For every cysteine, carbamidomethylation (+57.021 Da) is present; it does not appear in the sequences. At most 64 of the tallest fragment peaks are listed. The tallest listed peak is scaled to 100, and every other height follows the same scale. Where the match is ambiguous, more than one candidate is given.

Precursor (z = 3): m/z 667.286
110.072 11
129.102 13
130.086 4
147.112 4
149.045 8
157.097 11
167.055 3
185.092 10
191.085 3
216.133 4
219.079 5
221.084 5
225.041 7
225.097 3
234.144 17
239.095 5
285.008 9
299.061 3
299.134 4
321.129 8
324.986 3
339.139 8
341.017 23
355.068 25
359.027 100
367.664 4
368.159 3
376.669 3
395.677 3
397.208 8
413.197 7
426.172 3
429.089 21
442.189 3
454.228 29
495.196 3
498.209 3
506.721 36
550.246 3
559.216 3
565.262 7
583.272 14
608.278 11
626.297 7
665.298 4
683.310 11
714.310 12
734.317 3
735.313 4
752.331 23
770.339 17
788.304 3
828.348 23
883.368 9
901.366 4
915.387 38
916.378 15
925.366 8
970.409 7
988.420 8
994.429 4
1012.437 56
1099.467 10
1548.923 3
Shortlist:
* SNHSSLGSMSPSNMEGYSK - confident, 99%
Chemical formula: C80H126N24O32S2
Calculated monoisotopic mass: 1998.8411 Da
Protein match: Coxsackievirus and adenovirus receptor (CXADR, P78310)
Organism: Homo sapiens
Precursor neutral mass: 1998.836 Da
Peak annotations: {"147.112": "y1", "234.144": "y2", "397.208": "y3", "454.228": "y4", "583.272": "y5", "714.310": "y6", "828.348": "y7", "915.387": "y8", "1012.437": "y9", "506.721": "y9(2+)", "1099.467": "y10", "550.246": "y10(2+)", "339.139": "b3", "426.172": "b4", "683.310": "b7", "770.339": "b8", "988.420": "b10", "129.102": "y1-H2O", "130.086": "y1-NH3", "216.133": "y2-H2O", "565.262": "y5-H2O", "994.429": "y9-H2O", "498.209": "y9-NH3(2+)", "735.313": "y14-H2O(2+)", "321.129": "b3-H2O", "495.196": "b5-H2O", "608.278": "b6-H2O", "665.298": "b7-H2O", "752.331": "b8-H2O", "376.669": "b8-H2O(2+)", "883.368": "b9-H2O", "442.189": "b9-H2O(2+)", "970.409": "b10-H2O", "157.097": "internal-SP-CO", "185.092": "internal-SP", "191.085": "internal-SM-CO", "219.079": "internal-SM", "225.097": "internal-HS", "299.134": "internal-PSN", "559.216": "internal-PSNME", "110.072": "H immonium"}

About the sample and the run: The sample was prepared from Homo sapiens. Precursor fragmentation: HCD.